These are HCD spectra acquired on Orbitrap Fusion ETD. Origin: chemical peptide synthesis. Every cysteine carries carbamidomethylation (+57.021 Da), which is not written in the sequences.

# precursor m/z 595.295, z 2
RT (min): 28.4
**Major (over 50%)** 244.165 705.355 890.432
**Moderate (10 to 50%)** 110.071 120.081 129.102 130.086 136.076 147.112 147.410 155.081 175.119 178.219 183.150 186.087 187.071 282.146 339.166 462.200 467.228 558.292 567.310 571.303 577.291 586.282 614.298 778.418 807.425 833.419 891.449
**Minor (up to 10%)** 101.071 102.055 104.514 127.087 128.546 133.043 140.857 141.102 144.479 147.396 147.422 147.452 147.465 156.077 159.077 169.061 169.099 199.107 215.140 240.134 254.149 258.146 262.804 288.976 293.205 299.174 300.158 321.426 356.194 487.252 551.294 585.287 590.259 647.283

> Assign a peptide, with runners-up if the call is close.
EGLGQFAQDPK
Posterior probability: 99%

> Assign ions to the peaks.
147.112,y1 +K
244.165,y2 +P
487.252,y4 +QD
558.292,y5 +A
705.355,y6 +F
833.419,y7 +Q
890.432,y8 +G
187.071,b2 +EG
300.158,b3 +L
129.102,y1-18
130.086,y1-17
169.061,b2-18
282.146,b3-18
339.166,b4-18
467.228,b5-18
614.298,b6-18
102.055,a1
159.077,a2
586.282,p-18^2+
186.087,internal-GQ
299.174,internal-LGQ
356.194,internal-GLGQ
462.200,internal-FAQD
101.071,imm(Q)
120.081,imm(F)
891.449,y8 13C

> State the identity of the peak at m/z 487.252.
The peak at m/z 487.252 is y4: the last 4 residues (QDPK), charge 1+.

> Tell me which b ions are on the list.
b2 and b3.

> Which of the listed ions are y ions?
y1, y2, y4, y5, y6, y7 and y8.